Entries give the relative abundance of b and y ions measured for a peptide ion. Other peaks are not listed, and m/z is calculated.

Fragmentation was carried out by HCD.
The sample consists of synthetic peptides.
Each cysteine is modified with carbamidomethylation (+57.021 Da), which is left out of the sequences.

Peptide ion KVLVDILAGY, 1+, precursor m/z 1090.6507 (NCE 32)
228.171 9 b2
341.255 23 b3
440.323 38 b4
555.350 84 b5
668.434 100 b6
781.518 66 b7
852.555 70 b8
909.577 13 b9

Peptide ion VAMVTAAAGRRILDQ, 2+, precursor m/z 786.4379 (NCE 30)
147.076 5 y1
171.113 2 b2
262.103 3 y2
302.153 5 b3
401.222 1 b4
542.806 3 b11(2+)
573.307 1 b6
599.348 2 b12(2+)
635.865 1 y12(2+)
644.373 2 y5
655.890 3 b13(2+)
701.385 1 y13(2+)
713.403 100 b14(2+)
715.381 1 b8

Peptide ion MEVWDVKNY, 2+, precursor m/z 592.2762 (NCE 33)
182.081 9 y1
261.090 100 b2
296.124 9 y2
360.159 16 b3
412.701 1 y6(2+)
424.219 28 y3
523.287 14 y4
546.238 3 b4
638.314 17 y5
661.265 3 b5
760.333 1 b6
824.394 21 y6
923.462 9 y7
1002.471 1 b8
1052.505 3 y8

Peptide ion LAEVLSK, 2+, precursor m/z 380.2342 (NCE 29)
147.113 14 y1
185.128 35 b2
234.145 65 y2
314.171 7 b3
347.229 46 y3
413.239 7 b4
446.297 26 y4
575.340 62 y5
646.377 100 y6